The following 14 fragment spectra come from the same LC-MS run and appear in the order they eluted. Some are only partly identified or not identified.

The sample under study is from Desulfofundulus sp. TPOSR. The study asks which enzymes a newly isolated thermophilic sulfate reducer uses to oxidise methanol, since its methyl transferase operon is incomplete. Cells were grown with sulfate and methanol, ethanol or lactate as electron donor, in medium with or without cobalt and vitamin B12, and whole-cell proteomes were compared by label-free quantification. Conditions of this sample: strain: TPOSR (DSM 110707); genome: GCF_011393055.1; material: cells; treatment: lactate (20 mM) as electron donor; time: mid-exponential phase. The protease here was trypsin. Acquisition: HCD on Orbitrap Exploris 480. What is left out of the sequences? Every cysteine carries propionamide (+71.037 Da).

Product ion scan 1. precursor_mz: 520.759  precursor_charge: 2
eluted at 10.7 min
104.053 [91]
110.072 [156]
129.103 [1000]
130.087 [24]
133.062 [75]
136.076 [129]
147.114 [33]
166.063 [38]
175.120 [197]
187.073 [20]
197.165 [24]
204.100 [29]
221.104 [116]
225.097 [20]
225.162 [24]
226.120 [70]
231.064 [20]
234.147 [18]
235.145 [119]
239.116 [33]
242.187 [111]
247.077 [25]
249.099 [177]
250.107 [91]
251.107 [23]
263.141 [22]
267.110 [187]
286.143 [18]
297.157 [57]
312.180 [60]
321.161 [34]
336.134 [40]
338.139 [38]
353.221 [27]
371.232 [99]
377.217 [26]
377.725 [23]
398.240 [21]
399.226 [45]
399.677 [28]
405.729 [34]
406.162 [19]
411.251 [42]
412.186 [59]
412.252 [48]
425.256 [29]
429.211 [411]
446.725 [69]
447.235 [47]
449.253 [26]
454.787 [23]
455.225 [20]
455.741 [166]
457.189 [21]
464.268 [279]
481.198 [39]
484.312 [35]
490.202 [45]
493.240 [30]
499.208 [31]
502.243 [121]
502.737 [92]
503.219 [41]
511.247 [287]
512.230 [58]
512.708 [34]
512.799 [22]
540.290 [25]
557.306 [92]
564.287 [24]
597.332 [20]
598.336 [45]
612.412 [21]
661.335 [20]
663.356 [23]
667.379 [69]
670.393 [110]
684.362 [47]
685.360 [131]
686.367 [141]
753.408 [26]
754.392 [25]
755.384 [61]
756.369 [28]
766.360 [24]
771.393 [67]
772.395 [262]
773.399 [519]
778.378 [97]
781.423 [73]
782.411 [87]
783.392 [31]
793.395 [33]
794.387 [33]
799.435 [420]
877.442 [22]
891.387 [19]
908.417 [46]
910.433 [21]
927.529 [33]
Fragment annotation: 147.114 -> y1 +K, 321.161 -> y2 +C, 449.253 -> y3 +K, 564.287 -> y4 +D, 663.356 -> y5 +V, 778.378 -> y6 +D, 877.442 -> y7 +V, 263.141 -> b2 +YV, 129.103 -> y1-H2O, 130.087 -> y1-NH3, 235.145 -> a2, 136.076 -> Y immonium
ID: YVDVDKCK
Confidence in the match: 90%
Competing matches: n/a
Cleavages seen: 7 of 7
Further peaks fit a co-eluting peptide: EHSSWVHR (2+, m/z 519.25): 175.120 -> y1, 267.110 -> b2, 312.180 -> y2, 411.251 -> y3, 597.332 -> y4, 684.362 -> y5, 771.393 -> y6

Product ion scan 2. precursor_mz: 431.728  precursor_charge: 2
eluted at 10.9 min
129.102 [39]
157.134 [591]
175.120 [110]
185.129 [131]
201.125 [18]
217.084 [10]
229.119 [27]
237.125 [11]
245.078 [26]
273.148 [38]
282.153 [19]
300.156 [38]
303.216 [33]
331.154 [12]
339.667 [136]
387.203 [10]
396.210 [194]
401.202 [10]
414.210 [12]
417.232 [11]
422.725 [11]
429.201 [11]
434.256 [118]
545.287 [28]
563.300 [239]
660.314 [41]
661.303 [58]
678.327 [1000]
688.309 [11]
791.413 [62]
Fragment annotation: 175.120 -> y1 +R, 563.300 -> y5, 282.153 -> y5++, 678.327 -> y6 +D, 339.667 -> y6++, 791.413 -> y7 +L, 396.210 -> y7++, 185.129 -> b2 +AL, 300.156 -> b3 +D, 545.287 -> y5-H2O, 273.148 -> y5-H2O++, 660.314 -> y6-H2O, 661.303 -> y6-NH3, 331.154 -> y6-NH3++, 387.203 -> y7-H2O++, 157.134 -> a2, 422.725 -> p-H2O++, 201.125 -> int. LD-CO, 229.119 -> int. LD
ID: ALDMAVSR
Confidence in the match: 70%
Competing matches: another sequence or form - 30%

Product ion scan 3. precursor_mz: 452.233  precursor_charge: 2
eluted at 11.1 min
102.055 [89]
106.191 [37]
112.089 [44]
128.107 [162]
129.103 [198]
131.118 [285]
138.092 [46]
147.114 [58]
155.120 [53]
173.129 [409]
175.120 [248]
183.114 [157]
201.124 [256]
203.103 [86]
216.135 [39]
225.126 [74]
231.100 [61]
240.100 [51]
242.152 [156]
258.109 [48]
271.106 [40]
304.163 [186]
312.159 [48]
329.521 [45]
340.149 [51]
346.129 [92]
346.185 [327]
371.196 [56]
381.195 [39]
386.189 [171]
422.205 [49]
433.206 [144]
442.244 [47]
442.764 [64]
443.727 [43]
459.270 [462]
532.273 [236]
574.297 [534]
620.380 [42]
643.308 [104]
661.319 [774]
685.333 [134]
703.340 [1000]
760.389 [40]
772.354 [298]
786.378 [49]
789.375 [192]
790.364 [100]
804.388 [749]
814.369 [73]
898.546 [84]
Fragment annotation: 175.120 -> y1 +R, 346.185 -> y3 +GN, 459.270 -> y4 +I, 574.297 -> y5 +D, 703.340 -> y6 +E, 804.388 -> y7 +T, 201.124 -> b2 +VT, 442.244 -> y4-NH3, 685.333 -> y6-H2O, 786.378 -> y7-H2O, 183.114 -> b2-H2O, 312.159 -> b3-H2O, 173.129 -> a2, 203.103 -> int. TE-CO, 231.100 -> int. TE, 346.129 -> int. TED, 102.055 -> E immonium, 112.089 -> R-NH3 immonium
ID: VTEDIGNR
Confidence in the match: 98%
Competing matches: n/a
Cleavages seen: 6 of 7

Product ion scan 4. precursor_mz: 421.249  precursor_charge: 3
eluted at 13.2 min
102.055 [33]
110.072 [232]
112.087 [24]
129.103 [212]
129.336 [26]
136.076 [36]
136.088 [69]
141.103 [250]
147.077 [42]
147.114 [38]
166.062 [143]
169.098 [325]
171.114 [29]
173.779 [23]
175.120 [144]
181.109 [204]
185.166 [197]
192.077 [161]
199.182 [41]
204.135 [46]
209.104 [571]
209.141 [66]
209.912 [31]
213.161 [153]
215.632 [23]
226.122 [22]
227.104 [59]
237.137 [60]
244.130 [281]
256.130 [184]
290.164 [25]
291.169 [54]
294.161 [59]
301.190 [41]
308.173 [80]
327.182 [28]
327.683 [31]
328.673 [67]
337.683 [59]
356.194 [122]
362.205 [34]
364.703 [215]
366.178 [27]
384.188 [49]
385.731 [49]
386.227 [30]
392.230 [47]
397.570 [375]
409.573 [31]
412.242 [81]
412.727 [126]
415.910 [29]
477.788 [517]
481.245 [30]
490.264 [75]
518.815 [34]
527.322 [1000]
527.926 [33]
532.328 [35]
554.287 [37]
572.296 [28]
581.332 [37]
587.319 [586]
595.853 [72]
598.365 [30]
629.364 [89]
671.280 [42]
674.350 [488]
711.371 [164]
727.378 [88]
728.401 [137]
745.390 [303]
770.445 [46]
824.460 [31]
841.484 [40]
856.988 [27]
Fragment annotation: 175.120 -> y1 +R, 728.401 -> y5, 364.703 -> y5++, 841.484 -> y6 +L, 477.788 -> y7++ +I, 527.322 -> y8++ +V, 595.853 -> y9++ +H, 397.570 -> y9+++, 209.104 -> b2 +AH, 308.173 -> b3 +V, 711.371 -> y5-NH3, 356.194 -> y5-NH3++, 824.460 -> y6-NH3, 518.815 -> y8-NH3++, 290.164 -> b3-H2O, 181.109 -> a2, 185.166 -> int. VI-CO, 209.141 -> int. HV-CO, 213.161 -> int. VI, 237.137 -> int. HV, 554.287 -> int. PYHR, 110.072 -> H immonium, 112.087 -> R-NH3 immonium, 136.076 -> Y immonium
ID: AHVILPYHRR
Confidence in the match: 95%
Competing matches: n/a
Cleavages seen: 6 of 9

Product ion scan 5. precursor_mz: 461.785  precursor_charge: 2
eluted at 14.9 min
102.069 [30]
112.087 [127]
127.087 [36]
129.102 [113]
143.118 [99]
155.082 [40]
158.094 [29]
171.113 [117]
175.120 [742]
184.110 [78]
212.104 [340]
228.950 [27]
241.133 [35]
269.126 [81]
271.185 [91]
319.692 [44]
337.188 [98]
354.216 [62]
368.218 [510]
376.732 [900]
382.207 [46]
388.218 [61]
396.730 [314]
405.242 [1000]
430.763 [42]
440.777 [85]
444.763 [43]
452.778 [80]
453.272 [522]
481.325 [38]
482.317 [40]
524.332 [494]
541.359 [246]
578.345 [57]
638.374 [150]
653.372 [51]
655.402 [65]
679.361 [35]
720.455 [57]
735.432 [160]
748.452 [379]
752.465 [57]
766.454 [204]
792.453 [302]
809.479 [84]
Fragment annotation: 175.120 -> y1 +R, 541.359 -> y4 +PLR, 271.185 -> y4++, 655.402 -> y5 +N, 752.465 -> y6 +P, 376.732 -> y6++, 809.479 -> y7 +G, 405.242 -> y7++, 171.113 -> b2 +LG, 382.207 -> b4 +PN, 748.452 -> b7 +PLR, 158.094 -> y1-NH3, 524.332 -> y4-NH3, 638.374 -> y5-NH3, 319.692 -> y5-NH3++, 735.432 -> y6-NH3, 368.218 -> y6-NH3++, 792.453 -> y7-NH3, 396.730 -> y7-NH3++, 143.118 -> a2, 354.216 -> a4, 720.455 -> a7, 452.778 -> p-H2O++, 453.272 -> p-NH3++, 127.087 -> int. GP-CO, 155.082 -> int. GP, 184.110 -> int. PN-CO, 212.104 -> int. PN, 269.126 -> int. GPN, 578.345 -> int. PNPLR, 112.087 -> R-NH3 immonium
ID: LGPNPLRR
Confidence in the match: 85%
Competing matches: another sequence or form - 15%
Cleavages seen: 5 of 7

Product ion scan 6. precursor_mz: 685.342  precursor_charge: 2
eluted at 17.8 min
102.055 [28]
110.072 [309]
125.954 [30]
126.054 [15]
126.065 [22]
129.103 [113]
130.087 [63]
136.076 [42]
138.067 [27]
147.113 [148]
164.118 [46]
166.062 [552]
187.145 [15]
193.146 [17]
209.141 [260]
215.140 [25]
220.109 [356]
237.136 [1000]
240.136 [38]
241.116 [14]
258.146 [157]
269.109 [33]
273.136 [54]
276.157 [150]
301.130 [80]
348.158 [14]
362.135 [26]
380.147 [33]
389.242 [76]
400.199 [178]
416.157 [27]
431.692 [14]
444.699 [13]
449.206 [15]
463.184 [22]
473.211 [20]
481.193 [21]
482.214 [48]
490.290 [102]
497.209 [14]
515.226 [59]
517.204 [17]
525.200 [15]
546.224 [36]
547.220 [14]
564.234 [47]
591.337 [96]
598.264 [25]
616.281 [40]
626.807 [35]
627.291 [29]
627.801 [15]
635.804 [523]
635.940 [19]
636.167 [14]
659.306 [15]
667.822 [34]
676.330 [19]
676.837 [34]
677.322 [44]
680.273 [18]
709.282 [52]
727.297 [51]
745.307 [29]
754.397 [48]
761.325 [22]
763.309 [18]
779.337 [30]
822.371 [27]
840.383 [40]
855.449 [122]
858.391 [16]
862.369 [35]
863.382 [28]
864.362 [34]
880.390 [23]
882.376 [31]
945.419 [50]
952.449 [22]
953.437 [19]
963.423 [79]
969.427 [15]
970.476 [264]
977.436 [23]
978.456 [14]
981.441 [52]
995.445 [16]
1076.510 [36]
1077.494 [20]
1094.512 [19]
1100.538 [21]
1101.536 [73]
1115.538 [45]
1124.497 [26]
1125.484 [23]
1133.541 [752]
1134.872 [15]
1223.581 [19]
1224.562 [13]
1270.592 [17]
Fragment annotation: none made
ID: unknown

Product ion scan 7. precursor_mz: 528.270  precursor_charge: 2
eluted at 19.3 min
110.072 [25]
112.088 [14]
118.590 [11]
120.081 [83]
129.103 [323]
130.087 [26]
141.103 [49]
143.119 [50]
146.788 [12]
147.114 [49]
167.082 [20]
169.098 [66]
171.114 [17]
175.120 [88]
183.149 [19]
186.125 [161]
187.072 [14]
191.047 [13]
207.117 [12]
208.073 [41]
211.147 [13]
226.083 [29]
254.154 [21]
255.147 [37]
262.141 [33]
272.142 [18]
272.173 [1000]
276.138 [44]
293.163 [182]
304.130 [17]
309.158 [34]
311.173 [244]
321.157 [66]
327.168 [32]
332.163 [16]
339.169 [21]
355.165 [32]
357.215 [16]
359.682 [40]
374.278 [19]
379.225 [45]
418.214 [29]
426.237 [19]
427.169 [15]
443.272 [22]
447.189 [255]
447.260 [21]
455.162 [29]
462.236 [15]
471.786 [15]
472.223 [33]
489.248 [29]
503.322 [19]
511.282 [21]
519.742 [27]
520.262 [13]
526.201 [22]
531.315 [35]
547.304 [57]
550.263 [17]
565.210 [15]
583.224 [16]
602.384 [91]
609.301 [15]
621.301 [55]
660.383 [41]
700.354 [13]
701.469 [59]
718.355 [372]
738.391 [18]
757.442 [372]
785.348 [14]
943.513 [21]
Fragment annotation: none made
ID: none found

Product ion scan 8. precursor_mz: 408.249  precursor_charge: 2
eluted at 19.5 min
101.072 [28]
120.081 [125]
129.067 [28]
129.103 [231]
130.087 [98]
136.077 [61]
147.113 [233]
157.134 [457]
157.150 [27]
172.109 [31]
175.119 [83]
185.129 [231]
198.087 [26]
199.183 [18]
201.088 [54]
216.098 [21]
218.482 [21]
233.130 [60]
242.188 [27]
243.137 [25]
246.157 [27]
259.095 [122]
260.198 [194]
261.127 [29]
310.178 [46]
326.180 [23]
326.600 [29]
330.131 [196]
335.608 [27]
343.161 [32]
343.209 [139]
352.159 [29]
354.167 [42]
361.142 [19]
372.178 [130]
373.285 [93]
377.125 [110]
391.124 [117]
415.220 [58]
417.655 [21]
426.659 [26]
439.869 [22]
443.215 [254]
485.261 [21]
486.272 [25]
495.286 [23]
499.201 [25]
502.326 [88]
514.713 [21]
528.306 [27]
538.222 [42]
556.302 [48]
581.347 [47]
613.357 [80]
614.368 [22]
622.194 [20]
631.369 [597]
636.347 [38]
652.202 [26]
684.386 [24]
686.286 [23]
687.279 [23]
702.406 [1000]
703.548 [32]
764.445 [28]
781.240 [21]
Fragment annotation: 147.113 -> y1 +K, 260.198 -> y2 +I, 373.285 -> y3 +I, 502.326 -> y4 +E, 631.369 -> y5 +E, 702.406 -> y6 +A, 185.129 -> b2 +LA, 443.215 -> b4 +EE, 556.302 -> b5 +I, 129.103 -> y1-H2O, 130.087 -> y1-NH3, 242.188 -> y2-H2O, 613.357 -> y5-H2O, 157.134 -> a2, 415.220 -> a4, 528.306 -> a5, 201.088 -> int. AE, 243.137 -> int. EI, 259.095 -> int. EE, 330.131 -> int. AEE, 354.167 -> int. EEI-H2O, 372.178 -> int. EEI, 485.261 -> int. EEII
ID: LAEEIIK
Confidence in the match: 95%
Competing matches: n/a
Cleavages seen: 6 of 6

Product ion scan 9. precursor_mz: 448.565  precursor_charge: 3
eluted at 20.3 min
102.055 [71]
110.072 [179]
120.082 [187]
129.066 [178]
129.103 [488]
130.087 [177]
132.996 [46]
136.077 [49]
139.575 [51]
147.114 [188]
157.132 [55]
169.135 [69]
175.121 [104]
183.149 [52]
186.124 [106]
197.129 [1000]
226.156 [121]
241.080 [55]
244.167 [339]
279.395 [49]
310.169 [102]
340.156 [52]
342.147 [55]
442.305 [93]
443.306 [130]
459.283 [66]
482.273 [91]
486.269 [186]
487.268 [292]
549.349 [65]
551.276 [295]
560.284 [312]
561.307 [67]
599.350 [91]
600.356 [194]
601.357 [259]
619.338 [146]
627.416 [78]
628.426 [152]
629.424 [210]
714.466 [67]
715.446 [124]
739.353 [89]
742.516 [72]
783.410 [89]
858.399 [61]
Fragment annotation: none made
ID: none found

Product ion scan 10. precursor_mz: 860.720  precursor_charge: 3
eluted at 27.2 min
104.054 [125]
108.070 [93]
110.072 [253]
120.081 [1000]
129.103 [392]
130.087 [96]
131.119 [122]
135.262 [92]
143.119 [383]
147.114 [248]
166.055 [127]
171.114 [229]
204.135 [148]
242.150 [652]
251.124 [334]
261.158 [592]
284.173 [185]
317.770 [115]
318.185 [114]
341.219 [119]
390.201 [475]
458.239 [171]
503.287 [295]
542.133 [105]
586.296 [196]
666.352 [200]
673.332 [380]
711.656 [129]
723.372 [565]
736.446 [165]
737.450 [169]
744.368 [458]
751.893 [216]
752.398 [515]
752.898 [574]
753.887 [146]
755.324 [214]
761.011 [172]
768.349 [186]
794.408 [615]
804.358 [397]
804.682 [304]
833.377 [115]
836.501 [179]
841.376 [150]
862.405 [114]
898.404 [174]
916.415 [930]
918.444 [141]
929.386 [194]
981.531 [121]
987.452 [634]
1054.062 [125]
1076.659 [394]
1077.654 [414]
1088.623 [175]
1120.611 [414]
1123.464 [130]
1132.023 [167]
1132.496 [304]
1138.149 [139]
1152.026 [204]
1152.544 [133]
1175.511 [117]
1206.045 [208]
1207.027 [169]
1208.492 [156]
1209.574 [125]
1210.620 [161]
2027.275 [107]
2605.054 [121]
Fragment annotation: none made
ID: not identified

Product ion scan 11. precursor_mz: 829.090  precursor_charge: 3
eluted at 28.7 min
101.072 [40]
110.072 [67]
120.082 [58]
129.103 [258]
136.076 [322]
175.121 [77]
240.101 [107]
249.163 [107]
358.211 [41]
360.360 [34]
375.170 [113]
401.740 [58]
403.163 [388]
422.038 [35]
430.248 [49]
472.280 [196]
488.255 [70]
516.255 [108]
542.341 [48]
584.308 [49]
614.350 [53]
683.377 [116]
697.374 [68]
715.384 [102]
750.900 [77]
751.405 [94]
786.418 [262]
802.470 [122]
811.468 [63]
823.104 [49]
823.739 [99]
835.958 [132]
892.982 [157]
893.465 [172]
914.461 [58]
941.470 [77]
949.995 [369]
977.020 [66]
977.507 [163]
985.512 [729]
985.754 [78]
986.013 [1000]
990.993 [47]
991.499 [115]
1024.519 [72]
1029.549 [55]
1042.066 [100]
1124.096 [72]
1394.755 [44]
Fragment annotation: 175.121 -> y1 +R, 715.384 -> y12++, 750.900 -> y13++ +A, 786.418 -> y14++ +A, 835.958 -> y15++ +V, 892.982 -> y16++ +N, 949.995 -> y17++ +N, 985.512 -> y18++ +A, 1042.066 -> y19++ +I, 240.101 -> b2 +(-17.03)-QQ, 403.163 -> b3 +Y, 516.255 -> b4 +I, 914.461 -> b8, 941.470 -> y17-NH3++, 977.020 -> y18-NH3++, 990.993 -> b18-NH3++, 375.170 -> a3, 488.255 -> a4, 823.104 -> p-H2O+++, 101.072 -> Q immonium, 136.076 -> Y immonium, 751.405 -> y13++ 13C, 986.013 -> y18++ 13C
ID: (-17.03)-QQYIANNVAAAEEERKQAEALR
Confidence in the match: 90%
Competing matches: n/a
Cleavages seen: 10 of 21

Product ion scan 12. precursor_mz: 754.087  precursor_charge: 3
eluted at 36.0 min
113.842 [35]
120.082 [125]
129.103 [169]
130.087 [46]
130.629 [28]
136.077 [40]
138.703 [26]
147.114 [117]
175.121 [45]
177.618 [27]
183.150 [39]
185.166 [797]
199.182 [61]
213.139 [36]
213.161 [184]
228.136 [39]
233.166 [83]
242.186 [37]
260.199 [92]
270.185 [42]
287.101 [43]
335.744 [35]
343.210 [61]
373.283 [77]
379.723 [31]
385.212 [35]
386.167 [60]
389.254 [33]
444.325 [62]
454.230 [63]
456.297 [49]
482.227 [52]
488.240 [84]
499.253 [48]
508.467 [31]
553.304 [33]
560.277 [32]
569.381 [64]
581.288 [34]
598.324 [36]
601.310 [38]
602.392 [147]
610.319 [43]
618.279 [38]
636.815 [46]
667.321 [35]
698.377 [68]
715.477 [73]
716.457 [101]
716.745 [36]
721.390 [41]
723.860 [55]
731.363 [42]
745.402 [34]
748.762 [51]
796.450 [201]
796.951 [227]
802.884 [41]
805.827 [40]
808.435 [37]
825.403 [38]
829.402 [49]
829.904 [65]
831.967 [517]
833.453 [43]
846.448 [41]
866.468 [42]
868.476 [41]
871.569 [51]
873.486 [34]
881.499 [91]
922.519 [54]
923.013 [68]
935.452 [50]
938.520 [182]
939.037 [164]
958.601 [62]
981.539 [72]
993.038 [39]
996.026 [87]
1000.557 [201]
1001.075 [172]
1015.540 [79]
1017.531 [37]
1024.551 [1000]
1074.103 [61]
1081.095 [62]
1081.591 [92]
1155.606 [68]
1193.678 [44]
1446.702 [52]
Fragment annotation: none made
ID: not identified

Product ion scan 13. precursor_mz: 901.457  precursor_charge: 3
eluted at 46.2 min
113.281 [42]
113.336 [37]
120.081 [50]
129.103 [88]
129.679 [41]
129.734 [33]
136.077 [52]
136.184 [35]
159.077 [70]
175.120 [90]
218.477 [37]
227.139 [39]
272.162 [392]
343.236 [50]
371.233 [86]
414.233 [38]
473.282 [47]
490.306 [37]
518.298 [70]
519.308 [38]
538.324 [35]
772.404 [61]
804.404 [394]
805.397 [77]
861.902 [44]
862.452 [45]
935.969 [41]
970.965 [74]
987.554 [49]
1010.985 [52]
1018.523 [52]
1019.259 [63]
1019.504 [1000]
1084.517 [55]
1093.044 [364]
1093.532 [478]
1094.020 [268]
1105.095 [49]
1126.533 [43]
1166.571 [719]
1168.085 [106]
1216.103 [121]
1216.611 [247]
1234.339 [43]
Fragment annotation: 175.120 -> y1 +R, 804.404 -> y13++, 861.902 -> y14++ +D, 970.965 -> y16++ +AF, 1019.504 -> y17++ +P, 1093.044 -> y18++ +F, 1166.571 -> y19++ +F, 1216.103 -> y20++ +V, 159.077 -> b2 +TG, 272.162 -> b3 +L, 371.233 -> b4 +V, 518.298 -> b5 +F, 1010.985 -> y17-NH3++, 1084.517 -> y18-NH3++, 343.236 -> a4, 490.306 -> a5, 120.081 -> F immonium, 1216.611 -> y20++ 13C
ID: TGLVFFPAFDWAISPTHPEREER
Confidence in the match: 90%
Competing matches: n/a
Cleavages seen: 9 of 22

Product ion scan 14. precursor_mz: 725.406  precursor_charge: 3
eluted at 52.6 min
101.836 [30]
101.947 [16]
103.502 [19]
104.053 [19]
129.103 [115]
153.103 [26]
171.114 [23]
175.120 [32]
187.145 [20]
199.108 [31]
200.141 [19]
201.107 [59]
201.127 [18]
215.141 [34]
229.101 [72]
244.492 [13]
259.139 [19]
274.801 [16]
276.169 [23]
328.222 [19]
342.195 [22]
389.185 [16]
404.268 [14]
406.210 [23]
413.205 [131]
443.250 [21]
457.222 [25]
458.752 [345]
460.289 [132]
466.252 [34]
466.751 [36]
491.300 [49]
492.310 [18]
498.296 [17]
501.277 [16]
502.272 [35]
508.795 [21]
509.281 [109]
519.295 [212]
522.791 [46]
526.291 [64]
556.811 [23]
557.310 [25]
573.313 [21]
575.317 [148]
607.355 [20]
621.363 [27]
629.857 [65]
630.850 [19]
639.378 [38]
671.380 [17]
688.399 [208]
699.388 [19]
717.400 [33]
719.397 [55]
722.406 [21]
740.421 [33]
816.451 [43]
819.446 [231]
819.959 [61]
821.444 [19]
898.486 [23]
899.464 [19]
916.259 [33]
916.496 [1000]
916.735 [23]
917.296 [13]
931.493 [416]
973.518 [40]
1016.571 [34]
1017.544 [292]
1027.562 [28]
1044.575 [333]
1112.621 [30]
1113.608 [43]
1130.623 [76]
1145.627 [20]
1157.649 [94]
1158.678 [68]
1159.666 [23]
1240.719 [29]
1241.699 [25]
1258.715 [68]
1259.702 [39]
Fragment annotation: none made
ID: not identified